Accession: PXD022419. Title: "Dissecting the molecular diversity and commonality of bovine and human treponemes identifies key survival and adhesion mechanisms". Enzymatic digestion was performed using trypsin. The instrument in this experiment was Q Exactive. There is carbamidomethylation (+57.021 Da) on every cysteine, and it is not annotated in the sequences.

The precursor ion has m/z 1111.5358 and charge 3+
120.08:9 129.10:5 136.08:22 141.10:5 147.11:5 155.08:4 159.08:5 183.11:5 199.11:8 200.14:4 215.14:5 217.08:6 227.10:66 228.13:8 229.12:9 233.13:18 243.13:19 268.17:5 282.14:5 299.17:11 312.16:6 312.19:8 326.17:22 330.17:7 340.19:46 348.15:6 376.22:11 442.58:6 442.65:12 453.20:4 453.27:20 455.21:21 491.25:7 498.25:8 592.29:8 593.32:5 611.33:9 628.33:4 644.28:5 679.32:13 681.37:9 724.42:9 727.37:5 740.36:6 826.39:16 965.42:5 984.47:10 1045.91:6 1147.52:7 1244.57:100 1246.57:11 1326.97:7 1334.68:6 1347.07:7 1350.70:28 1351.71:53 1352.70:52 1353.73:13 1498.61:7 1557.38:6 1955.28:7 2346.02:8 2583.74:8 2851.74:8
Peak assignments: y1 at 147.11, y4 at 376.22, y5 at 491.25, y6 at 592.29, y7 at 679.32, y8 at 826.39, y10 at 984.47, y11 at 1147.52, y12 at 1244.57, b2 at 159.08, b5 at 498.25, b6 at 611.33, b7 at 724.42, y1-H2O at 129.10, y2-H2O at 200.14, b6-H2O at 593.32, internal PEV at 326.17, internal IPE at 340.19, internal PYS at 348.15, internal IPEI at 453.27, internal PEVE at 455.21, internal PEIILD at 681.37, immonium F at 120.08, immonium Y at 136.08
Ranked matches:
1) SAIPEIILDTM(+15.99)YPEVEISAPYSAFSTDSAAK (0.90)
Precursor mass error: -6.1 ppm
Share of listed intensity explained: 44%
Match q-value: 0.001
Source protein: OmpA-like domain-containing protein (HMPREF9195_00885, A0AA87NSX2)
Residues: 895-925
Precursor neutral mass: 3331.586 Da
Order not shown by the fragments: S1-A2, I3-E5, L8-A19, S22-A23, S28-A30